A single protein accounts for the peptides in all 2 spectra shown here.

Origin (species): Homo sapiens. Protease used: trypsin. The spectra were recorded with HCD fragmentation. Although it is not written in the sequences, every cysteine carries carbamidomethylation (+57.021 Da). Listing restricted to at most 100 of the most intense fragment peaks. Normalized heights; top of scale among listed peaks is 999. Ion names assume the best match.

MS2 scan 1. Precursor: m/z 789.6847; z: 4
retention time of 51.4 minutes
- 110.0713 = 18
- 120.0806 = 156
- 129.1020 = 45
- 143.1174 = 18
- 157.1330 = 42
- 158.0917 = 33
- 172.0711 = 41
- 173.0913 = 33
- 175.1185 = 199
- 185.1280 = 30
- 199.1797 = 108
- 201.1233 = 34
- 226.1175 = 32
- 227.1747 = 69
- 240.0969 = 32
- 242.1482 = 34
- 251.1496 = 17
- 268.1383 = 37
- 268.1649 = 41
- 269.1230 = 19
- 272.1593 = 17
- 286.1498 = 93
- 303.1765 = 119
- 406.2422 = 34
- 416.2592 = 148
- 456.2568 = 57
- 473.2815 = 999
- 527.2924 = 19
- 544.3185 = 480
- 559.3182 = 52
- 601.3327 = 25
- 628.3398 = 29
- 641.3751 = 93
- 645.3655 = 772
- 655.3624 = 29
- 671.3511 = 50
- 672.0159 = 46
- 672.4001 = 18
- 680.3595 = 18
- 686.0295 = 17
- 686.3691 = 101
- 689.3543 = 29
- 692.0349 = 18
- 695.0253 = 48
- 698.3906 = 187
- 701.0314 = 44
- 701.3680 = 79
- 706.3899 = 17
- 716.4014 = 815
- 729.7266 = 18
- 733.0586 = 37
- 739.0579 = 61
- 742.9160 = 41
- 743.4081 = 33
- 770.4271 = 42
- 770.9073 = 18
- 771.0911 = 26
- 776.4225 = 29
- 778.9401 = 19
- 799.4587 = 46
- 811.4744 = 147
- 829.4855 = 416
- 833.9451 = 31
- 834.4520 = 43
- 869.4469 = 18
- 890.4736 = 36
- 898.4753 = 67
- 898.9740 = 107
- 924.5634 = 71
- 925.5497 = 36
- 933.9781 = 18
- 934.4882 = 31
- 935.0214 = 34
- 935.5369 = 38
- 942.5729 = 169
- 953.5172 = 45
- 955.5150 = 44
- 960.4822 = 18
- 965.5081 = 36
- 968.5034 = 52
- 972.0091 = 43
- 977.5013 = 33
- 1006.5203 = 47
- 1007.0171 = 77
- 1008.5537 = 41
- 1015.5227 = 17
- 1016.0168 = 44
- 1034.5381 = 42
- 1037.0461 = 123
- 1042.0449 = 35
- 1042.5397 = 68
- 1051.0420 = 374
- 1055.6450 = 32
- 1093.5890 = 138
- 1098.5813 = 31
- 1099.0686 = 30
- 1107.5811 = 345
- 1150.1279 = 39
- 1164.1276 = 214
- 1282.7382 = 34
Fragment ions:
120.0806  immonium F
157.1330  int AI-28
158.0917  y1-17
172.0711  b2
173.0913  int AT
175.1185  y1
185.1280  int AI
199.1797  int II-28
227.1747  int II
242.1482  int LQ
272.1593  int SAI
286.1498  y2-17
303.1765  y2
406.2422  y8-18(2+)
416.2592  y3
456.2568  y4-17
473.2815  y4
527.2924  y5-17
544.3185  y5
628.3398  y6-17
641.3751  b11(2+)
645.3655  y6
698.3906  y7-18
701.0314  b18(3+)
701.3680  b18(3+) 13C
716.4014  y7
776.4225  b20(3+)
811.4744  y8-18
829.4855  y8
833.9451  b14(2+)
834.4520  b14(2+) 13C
898.4753  b15(2+)
898.9740  b15(2+) 13C
924.5634  y9-18
942.5729  y9
972.0091  b16(2+)
1006.5203  b17-18(2+)
1007.0171  b17-17(2+)
1015.5227  b17(2+)
1042.0449  b18-18(2+)
1042.5397  b18-17(2+)
1051.0420  b18(2+)
1055.6450  y10
1098.5813  b19-18(2+)
1099.0686  b19-17(2+)
1107.5811  b19(2+)
1164.1276  b20(2+)
Best hit: GNLNTRLRKLDEQQEFSAIILATAGLQR
Reliability: 99%

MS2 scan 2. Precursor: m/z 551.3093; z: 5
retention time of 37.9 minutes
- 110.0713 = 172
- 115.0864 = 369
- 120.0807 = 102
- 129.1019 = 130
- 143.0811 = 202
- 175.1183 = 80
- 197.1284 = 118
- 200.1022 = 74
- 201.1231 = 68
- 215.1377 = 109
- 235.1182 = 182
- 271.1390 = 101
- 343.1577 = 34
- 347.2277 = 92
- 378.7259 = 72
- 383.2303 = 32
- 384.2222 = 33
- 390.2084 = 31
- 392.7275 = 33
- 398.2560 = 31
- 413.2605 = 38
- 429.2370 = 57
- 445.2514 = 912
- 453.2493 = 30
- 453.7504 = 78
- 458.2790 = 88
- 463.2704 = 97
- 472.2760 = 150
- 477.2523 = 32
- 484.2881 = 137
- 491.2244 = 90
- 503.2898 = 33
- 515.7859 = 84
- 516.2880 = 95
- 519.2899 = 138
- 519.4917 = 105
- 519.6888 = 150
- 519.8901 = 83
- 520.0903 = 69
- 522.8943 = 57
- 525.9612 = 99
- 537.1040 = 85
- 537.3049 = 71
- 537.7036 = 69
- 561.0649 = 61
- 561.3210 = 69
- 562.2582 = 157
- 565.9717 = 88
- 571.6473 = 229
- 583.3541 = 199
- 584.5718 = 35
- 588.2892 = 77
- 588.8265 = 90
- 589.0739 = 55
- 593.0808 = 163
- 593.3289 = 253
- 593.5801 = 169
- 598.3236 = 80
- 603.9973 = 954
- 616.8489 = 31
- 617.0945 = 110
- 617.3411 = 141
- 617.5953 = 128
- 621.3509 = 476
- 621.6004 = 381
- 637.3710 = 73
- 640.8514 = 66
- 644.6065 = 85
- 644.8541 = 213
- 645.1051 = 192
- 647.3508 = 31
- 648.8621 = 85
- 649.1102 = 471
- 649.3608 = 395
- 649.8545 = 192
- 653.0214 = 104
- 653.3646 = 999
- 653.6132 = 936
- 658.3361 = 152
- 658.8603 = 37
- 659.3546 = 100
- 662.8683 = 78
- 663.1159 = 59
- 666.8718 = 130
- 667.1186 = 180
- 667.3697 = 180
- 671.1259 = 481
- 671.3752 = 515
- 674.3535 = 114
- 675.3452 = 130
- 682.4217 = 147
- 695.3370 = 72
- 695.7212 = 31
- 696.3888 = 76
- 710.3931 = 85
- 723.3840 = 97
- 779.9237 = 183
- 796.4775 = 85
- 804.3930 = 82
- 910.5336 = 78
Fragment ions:
110.0713  immonium H
115.0864  a2
120.0807  immonium F
143.0811  b2
175.1183  y1
271.1390  b3
384.2222  b4
390.2084  y3
413.2605  int QRK
445.2514  y11(3+)
463.2704  b8-18(2+)
472.2760  b8(2+)
503.2898  y4
515.7859  y9(2+)
516.2880  y9(2+) 13C
522.8943  y21(5+)
525.9612  y13(3+)
537.1040  y22(5+)
537.3049  y22(5+) 13C
571.6473  y14(3+)
603.9973  b15(3+)
617.3411  y5
653.0214  y16(3+)
658.8603  y11-17(2+)
667.3697  y11(2+)
674.3535  y6
695.7212  y17(3+)
710.3931  b12(2+)
723.3840  y12-17(2+)
779.9237  y13-17(2+)
796.4775  b7
Best hit: AAQLQRKFPHLEFRSIRGNLNTR
Reliability: 99%

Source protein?
Porphobilinogen deaminase (HMBS, P08397).

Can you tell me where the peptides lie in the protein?
AAQLQRKFPHLEFRSIRGNLNTR (151-173), GNLNTRLRKLDEQQEFSAIILATAGLQR (168-195).

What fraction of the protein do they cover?
covered=45; length=361 residues; coverage=12%